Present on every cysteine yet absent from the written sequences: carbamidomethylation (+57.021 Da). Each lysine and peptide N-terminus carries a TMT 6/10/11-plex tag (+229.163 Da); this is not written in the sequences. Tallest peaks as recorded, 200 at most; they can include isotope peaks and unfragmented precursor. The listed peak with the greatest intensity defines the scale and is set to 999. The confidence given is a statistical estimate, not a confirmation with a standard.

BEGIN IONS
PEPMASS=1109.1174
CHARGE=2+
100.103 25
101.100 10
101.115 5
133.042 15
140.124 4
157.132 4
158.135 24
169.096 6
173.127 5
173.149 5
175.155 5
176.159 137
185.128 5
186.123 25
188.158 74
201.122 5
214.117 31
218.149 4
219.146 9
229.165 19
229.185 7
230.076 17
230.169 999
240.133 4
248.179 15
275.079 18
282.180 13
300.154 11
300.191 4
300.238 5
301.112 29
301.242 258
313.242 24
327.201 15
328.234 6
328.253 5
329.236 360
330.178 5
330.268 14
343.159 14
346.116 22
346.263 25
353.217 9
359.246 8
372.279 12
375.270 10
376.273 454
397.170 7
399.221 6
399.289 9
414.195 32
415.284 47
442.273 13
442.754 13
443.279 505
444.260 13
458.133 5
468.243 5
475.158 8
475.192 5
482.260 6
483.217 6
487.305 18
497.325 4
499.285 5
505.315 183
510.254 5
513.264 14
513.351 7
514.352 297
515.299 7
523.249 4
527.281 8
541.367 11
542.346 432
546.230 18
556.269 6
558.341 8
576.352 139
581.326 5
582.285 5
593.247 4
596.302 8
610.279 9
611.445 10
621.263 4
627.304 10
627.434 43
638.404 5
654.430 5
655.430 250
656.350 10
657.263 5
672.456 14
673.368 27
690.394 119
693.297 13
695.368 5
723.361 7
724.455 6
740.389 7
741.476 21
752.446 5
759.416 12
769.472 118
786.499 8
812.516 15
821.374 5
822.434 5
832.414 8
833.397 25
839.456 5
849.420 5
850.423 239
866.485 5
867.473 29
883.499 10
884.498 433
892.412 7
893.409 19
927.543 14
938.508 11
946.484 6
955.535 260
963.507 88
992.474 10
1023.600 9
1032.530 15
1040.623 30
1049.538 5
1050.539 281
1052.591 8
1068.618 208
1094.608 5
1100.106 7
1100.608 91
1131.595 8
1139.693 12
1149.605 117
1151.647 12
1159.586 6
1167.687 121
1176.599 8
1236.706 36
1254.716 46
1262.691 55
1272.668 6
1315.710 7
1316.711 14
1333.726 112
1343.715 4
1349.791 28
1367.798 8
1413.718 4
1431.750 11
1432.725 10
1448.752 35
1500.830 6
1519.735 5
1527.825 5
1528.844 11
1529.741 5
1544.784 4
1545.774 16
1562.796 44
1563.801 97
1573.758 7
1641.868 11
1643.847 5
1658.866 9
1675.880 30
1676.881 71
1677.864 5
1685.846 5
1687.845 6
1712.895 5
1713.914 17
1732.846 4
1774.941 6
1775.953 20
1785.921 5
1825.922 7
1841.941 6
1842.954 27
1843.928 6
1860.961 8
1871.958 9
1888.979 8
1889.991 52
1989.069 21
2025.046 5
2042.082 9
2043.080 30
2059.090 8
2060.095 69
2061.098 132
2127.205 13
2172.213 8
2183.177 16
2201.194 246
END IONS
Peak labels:
mz,ion
376.27,y1 +K
505.32,y2 +E
576.35,y3 +A
690.39,y4 +N
850.42,y5 +C
963.51,y6 +I
1050.54,y7 +S
1149.61,y8 +V
1262.69,y9 +L
1333.73,y10 +A
1448.75,y11 +D
1562.80,y12 +N
1675.88,y13 +L
1774.94,y14 +V
1888.98,y15 +N
329.24,b1 +V
443.28,b2 +N
542.35,b3 +V
655.43,b4 +L
769.47,b5 +N
884.50,b6 +D
955.54,b7 +A
1068.62,b8 +L
1167.69,b9 +V
1254.72,b10 +S
1367.80,b11 +I
1527.83,b12 +C
1641.87,b13 +N
1712.90,b14 +A
1841.94,b15 +E
359.25,y1-17
487.31,y2-18
558.34,y3-18
673.37,y4-17
832.41,y5-18
833.40,y5-17
946.48,y6-17
1032.53,y7-18
1131.60,y8-18
1315.71,y10-18
1316.71,y10-17
1544.78,y12-18
1545.77,y12-17
1871.96,y15-17
638.40,b4-17
752.45,b5-17
866.49,b6-18
867.47,b6-17
938.51,b7-17
1236.71,b10-18
1349.79,b11-18
301.24,a1
415.28,a2
514.35,a3
627.43,a4
741.48,a5
927.54,a7
1040.62,a8
1139.69,a9
1100.11,p-18^2
1100.61,p-17^2
157.13,internal AL-28
173.13,internal SI-28
185.13,internal AL
186.12,internal NV-28
201.12,internal SI
214.12,internal NV
230.08,internal ND
275.08,internal CN
282.18,internal LVS-18
300.15,internal DAL
300.19,internal LVS
301.11,internal NDA
327.20,internal NVL
343.16,internal LND
346.12,internal CNA
399.22,internal DALV
414.20,internal LNDA
475.16,internal CNAE
475.19,internal SICN
133.04,imm(C(cam))
230.17,whole tag
Proposed sequence: VNVLNDALVSICNAEK
ID confidence: confident
Mods: only the fixed ones; Formula: C90[13C]8H167N23[15N]2O30S; Mass error: -1.7 ppm; Intensity explained: 79%; Backbone bonds with an ion: 15 of 15; Precursor neutral mass: 2216.220 Da

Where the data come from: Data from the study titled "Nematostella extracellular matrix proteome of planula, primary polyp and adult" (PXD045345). Source species: Nematostella vectensis. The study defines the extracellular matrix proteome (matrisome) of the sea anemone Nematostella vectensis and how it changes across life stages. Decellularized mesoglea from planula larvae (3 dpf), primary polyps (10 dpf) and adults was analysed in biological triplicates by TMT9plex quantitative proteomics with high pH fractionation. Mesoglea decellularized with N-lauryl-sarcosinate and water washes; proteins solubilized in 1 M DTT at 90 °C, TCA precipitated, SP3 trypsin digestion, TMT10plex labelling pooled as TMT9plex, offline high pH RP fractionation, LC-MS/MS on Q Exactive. Experimental condition: material: decellularized mesoglea (extracellular matrix). The proteins underwent trypsin digestion. Data were collected on Q Exactive.